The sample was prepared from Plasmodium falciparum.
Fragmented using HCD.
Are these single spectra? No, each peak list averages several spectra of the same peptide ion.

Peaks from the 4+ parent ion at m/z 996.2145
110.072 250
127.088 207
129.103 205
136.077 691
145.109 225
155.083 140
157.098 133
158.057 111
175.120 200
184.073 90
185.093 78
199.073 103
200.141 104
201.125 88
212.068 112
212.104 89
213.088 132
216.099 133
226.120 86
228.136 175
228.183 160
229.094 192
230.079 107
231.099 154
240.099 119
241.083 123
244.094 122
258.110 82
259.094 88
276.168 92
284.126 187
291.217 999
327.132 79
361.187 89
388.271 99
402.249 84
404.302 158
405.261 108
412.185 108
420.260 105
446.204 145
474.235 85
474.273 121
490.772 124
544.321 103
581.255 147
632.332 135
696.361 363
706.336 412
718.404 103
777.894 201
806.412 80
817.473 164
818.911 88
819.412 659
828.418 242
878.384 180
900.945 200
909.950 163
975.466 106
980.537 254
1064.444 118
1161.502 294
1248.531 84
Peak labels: {"175.12": "y1 +R", "276.17": "y2 +T", "706.34": "y6", "878.38": "y8 +GD", "1064.44": "y10 +GE", "1161.50": "y11 +P", "581.26": "y11(2+)", "1248.53": "y12 +S", "446.20": "b3 +[iTRAQ4plex]-ADD", "718.40": "b4 +K[iTRAQ4plex]", "817.47": "b5 +V", "980.54": "b6 +Y", "490.77": "b6(2+)", "632.33": "b9(2+) +PGE", "696.36": "b10(2+) +Q", "777.89": "b11(2+) +Y", "828.42": "b12(2+) +T", "909.95": "b13(2+) +Y", "975.47": "b14(2+) +M", "819.41": "b12-H2O(2+)", "900.95": "b13-H2O(2+)", "127.09": "int. PG-CO", "155.08": "int. PG", "157.10": "int. SP-CO", "185.09": "int. SP", "201.13": "int. VT", "213.09": "int. TE-H2O", "216.10": "int. QS", "230.08": "int. GDG", "231.10": "int. TE", "240.10": "int. EQ-H2O", "241.08": "int. EE-H2O", "244.09": "int. GEG", "258.11": "int. EQ", "259.09": "int. EE", "284.13": "int. PGE", "412.19": "int. PGEQ", "136.08": "immonium Y", "145.11": "whole tag"}
Candidates:
1) [iTRAQ4plex]-ADDK[iTRAQ4plex]VYPGEQYTYMLLATEEQSPGEGDGNC[Carbamidomethyl]VTR: 0.99
Share of listed intensity explained: 65%; Order taken from the database: A1-D3, P7-E9, L15-Q21, G24-E25, G26-D27, G28-V31